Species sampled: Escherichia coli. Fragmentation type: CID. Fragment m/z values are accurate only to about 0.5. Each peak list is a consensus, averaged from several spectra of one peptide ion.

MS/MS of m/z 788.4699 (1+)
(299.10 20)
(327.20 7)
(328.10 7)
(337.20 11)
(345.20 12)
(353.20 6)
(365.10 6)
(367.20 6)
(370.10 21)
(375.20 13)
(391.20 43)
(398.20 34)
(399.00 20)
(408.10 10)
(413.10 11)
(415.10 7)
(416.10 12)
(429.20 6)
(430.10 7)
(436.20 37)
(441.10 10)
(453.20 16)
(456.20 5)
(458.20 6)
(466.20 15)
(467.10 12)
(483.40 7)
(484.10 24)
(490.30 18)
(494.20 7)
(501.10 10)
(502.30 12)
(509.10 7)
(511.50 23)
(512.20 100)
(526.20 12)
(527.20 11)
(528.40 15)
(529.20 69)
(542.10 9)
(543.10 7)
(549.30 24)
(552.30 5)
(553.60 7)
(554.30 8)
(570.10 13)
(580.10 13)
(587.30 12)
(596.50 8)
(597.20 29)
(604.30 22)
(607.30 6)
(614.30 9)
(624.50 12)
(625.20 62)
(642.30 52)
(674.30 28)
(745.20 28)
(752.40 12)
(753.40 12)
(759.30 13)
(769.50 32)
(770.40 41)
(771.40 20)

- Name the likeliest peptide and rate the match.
  ALNVMLK, probability 99%

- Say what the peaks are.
  b3 at 299.10, y3 at 391.20, b4 at 398.20, y4 at 490.30, b5-NH3 at 512.20, b5 at 529.20, y5 at 604.30, a6 at 614.30, b6 at 642.30, precursor-H2O at 770.40

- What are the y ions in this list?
  y3, y4 and y5.

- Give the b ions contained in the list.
  b3, b4, b5 and b6.

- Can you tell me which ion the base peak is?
  The ion b5-NH3 accounts for m/z 512.20: the first 5 residues (ALNVM), charge 1+ after loss of ammonia.